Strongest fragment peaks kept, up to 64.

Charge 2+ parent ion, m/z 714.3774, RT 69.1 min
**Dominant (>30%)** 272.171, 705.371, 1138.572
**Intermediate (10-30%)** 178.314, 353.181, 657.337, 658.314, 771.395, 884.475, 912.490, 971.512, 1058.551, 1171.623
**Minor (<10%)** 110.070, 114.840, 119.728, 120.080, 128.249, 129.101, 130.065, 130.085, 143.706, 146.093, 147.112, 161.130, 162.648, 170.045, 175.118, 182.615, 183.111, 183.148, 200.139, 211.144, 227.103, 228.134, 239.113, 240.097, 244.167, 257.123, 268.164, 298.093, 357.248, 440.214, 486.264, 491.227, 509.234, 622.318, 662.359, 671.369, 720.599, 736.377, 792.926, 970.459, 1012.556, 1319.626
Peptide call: QQLSSLLGDVDPR, probability 99%
Modifications: none
Formula: C60H102N18O22
Precursor error: -1.0 ppm
Share of listed intensity explained: 62%
Cleavages seen: 9 of 12
Precursor neutral mass: 1426.740 Da
Annotated peaks:
y(1)	175.12
b(2)-H2O	239.11
b(2)-NH3	240.10
b(2)	257.12
y(2)	272.17
b(3)-NH3	353.18
b(4)-NH3	440.21
y(4)	486.26
y(6)	658.31
parent-H2O++	705.37
y(7)	771.40
y(8)	884.48
y(9)	971.51
y(10)	1058.55
b(11)-H2O	1138.57
y(11)	1171.62

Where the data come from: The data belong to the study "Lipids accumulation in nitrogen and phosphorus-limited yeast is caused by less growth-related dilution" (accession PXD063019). The study covers Yarrowia lipolytica and Rhodotorula toruloides. Sample details: strain: IFO0880; material: cells; method: label-free data-dependent acquisition, Orbitrap Fusion Lumos. The proteins underwent trypsin digestion. The fragmentation method was HCD.